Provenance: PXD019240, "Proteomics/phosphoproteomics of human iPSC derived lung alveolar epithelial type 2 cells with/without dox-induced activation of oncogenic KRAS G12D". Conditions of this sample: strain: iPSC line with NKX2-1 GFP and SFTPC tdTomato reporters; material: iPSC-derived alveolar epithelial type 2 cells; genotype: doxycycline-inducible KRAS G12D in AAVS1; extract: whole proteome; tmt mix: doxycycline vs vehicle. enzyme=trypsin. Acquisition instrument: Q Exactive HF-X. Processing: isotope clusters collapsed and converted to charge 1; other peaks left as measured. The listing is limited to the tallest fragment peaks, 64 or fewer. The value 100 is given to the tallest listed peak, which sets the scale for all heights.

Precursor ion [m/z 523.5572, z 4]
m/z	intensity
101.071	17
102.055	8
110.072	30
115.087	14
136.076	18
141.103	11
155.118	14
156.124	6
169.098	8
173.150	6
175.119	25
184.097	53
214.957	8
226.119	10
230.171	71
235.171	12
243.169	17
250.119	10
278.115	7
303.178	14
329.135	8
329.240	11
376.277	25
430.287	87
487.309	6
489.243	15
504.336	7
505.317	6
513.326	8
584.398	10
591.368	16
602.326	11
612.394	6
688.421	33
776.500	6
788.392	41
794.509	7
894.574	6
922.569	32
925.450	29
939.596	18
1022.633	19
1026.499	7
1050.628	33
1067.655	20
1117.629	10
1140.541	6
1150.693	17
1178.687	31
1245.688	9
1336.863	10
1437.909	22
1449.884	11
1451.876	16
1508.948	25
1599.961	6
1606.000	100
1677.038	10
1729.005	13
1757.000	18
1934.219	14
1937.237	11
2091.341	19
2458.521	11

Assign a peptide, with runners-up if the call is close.
[+229.1629]-RPLPTQQQPQPSQK[+229.1629]
How sure: 99%
Runners-up: none in contention

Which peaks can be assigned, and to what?
- 230.171: whole tag
- 1050.628: b7
- 688.421: y4
- 922.569: b6
- 1178.687: b8
- 376.277: y1
- 1022.633: a7
- 1150.693: a8
- 101.071: imm. Q
- 591.368: y3
- 504.336: y2
- 794.509: b5
- 487.309: y2-NH3
- 894.574: a6
- 776.500: b5-H2O